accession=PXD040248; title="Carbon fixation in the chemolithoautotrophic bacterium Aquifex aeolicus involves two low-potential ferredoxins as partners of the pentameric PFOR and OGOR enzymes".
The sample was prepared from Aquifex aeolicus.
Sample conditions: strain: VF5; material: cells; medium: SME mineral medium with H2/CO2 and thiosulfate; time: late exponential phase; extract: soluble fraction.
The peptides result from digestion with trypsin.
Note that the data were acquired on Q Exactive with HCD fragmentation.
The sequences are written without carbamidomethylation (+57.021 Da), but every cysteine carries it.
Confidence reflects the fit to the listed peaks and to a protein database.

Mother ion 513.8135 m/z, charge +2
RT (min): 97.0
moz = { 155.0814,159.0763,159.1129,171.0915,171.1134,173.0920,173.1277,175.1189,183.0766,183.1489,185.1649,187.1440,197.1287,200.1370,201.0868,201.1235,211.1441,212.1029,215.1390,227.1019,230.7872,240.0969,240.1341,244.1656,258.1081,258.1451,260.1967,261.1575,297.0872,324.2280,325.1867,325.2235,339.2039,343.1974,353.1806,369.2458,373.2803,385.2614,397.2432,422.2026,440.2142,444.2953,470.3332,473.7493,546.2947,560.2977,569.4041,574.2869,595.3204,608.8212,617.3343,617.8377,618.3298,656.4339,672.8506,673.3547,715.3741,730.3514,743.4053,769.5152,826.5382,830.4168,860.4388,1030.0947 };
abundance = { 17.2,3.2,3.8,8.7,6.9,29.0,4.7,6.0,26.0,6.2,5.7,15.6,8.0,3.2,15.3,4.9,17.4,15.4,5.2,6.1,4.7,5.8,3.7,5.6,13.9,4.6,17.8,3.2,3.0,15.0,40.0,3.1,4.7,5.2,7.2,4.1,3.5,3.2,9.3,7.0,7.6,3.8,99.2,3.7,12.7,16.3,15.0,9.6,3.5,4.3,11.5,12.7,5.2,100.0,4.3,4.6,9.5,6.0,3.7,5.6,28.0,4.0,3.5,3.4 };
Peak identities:
ion	m/z
y2+	260.1967
y3+	373.2803
y4+	470.3332
y5+	569.4041
y6+	656.4339
y7+	769.5152
y7++	385.2614
y8+	826.5382
b2+	201.0868
b3+	258.1081
b2-H2O+	183.0766
b3-H2O+	240.0969
b4-H2O+	353.1806
b5-H2O+	440.2142
a2+	173.0920
int(GI)	171.1134
int(IS-CO)	173.1277
int(PL-CO)	183.1489
int(VP)	197.1287
int(IS)	201.1235
int(PL)	211.1441
int(GIS-H2O)	240.1341
int(GIS)	258.1451
int(PLI)	324.2280
int(ISVP)	397.2432
Best candidate: EAGISVPLIK
Reliability: 99%
Alternatives: none
PTMs: none; Monoisotopic mass: 1025.6121 Da; Source protein: Anthranilate synthase component II (trpG, O66825); Position in protein: 59-68